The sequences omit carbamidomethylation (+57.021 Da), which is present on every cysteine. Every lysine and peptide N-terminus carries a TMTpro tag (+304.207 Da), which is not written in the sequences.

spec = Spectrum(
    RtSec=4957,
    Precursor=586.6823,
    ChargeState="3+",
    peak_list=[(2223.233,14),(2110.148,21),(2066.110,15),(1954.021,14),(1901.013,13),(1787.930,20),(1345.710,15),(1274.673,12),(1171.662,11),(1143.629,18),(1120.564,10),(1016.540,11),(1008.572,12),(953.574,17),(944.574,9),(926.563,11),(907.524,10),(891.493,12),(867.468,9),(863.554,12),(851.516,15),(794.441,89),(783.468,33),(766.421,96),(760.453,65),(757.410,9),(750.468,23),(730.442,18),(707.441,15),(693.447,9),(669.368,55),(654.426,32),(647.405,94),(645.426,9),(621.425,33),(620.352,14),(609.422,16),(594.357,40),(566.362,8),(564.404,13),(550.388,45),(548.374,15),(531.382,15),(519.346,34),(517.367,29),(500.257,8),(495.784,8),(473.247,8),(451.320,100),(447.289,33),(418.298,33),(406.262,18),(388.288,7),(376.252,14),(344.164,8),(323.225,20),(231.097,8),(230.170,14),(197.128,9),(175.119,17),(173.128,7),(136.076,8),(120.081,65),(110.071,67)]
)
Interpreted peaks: 451.320 = y1; 550.388 = y2; 621.425 = y3; 750.468 = y4; 851.516 = y5; 620.352 = y8²⁺; 406.262 = b1; 519.346 = b2; 647.405 = b3; 794.441 = b4; 907.524 = b5; 1008.572 = b6; 730.442 = b4-CH4SO; 944.574 = b6-CH4SO
Interpretation: TIQM(ox)LTEAVK
Certainty: 0.99
Chemical formula: C65[13C]14H138N14[15N]4O23S
Calculated mass: 1757.0254 Da
Mass error: -0.2 ppm
Explained intensity: 33%
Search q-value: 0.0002
Protein match: Ryanodine receptor 2 (Ryr2, B0LPN4)
Residues: 1785-1794
Observed mass: 1757.025 Da
Stretches of unproven order: none

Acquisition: Sample origin: Rattus norvegicus. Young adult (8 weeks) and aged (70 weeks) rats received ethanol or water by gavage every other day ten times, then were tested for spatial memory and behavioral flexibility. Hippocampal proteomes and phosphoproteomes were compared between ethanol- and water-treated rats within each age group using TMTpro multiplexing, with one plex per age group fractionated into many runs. Experimental condition: material: hippocampus; time: young adult (8 weeks old at start); tmt mix: ethanol gavage and water gavage rats; fraction: 8. The proteins were cleaved with trypsin. Analysis was carried out on Q Exactive HF.